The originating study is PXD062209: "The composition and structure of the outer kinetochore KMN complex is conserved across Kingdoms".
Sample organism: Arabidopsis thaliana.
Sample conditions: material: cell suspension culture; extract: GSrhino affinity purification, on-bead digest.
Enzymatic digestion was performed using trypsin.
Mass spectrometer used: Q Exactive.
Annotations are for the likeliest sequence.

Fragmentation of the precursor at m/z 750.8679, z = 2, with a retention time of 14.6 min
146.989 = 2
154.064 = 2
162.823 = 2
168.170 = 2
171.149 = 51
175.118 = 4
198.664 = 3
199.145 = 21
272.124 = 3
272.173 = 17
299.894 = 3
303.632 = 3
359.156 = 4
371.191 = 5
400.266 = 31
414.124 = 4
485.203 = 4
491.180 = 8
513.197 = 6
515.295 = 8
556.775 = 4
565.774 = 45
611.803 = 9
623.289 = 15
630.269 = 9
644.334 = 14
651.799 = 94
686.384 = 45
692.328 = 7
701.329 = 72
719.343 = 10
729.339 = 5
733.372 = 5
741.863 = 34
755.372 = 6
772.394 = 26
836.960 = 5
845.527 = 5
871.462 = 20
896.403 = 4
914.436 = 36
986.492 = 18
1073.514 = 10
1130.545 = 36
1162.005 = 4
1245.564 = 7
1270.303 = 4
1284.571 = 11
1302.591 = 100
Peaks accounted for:
1302.591 y12
651.799 y12++
701.329 y13++
171.149 a2
565.774 y10++
1130.545 y10
741.863 precursor-H2O++
400.266 y3
772.394 y6
199.145 b2
871.462 y7
986.492 y8
272.173 y2
623.289 y11++
644.334 y5
1284.571 y12-H2O
1073.514 y9
630.269 b7
515.295 y4
1245.564 y11
692.328 y13-H2O++
755.372 y6-NH3
371.191 b4
729.339 b8
556.775 y10-H2O++
359.156 GSDV internal
175.118 y1
272.124 VGD internal
Best hit: VVGDGSDVQEDKPR
Match probability: 99%
Chemical formula: C61H101N19O25; Calculated mass: 1499.7216 Da; Order not shown by the fragments: none